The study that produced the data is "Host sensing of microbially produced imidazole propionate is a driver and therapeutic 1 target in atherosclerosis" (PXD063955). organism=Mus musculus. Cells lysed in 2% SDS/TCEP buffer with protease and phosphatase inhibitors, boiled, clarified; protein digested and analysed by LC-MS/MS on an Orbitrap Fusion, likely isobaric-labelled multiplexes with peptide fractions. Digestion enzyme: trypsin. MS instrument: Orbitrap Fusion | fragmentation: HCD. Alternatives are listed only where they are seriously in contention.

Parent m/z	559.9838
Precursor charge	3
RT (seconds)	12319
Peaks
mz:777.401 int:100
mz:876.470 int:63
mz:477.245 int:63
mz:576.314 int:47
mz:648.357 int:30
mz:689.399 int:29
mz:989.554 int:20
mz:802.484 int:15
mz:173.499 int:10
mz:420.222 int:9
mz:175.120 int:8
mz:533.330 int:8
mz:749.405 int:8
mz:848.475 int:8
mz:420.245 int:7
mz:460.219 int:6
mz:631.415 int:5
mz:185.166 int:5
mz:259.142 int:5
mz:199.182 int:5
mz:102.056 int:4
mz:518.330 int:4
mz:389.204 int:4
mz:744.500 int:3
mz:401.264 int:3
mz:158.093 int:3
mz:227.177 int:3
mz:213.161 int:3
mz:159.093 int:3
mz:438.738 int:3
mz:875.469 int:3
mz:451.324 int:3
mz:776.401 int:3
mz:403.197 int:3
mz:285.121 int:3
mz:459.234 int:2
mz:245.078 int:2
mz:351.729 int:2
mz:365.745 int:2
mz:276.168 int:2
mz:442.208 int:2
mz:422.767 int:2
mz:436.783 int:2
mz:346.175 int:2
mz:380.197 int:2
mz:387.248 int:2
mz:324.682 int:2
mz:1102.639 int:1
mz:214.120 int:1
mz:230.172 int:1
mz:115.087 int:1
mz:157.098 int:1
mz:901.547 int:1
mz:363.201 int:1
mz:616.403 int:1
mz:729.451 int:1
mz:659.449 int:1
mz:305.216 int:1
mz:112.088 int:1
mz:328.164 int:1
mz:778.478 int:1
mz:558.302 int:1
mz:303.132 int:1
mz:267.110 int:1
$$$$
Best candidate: [+304.2071]-DIDEVILVGGSTR (confidence 0.75)
Measured neutral mass: 1676.930 Da
Peak labels:
mz,ion
175.120,y1
276.168,y2
363.201,y3
420.222,y4
477.245,y5
576.314,y6
689.399,y7
802.484,y8
901.547,y9
420.245,b1
533.330,b2
648.357,b3
777.401,b4
876.470,b5
989.554,b6
1102.639,b7
158.093,y1-NH3
259.142,y2-NH3
346.175,y3-NH3
403.197,y4-NH3
459.234,y5-H2O
460.219,y5-NH3
558.302,y6-H2O
749.405,a4
848.475,a5
157.098,internal-VG
185.166,internal-VI-CO
199.182,internal-IL-CO
213.161,internal-VI
214.120,internal-VGG
227.177,internal-IL
245.078,internal-DE
303.132,internal-GGST
102.056,Imm-E
112.088,Imm-R-NH3
305.216,whole tag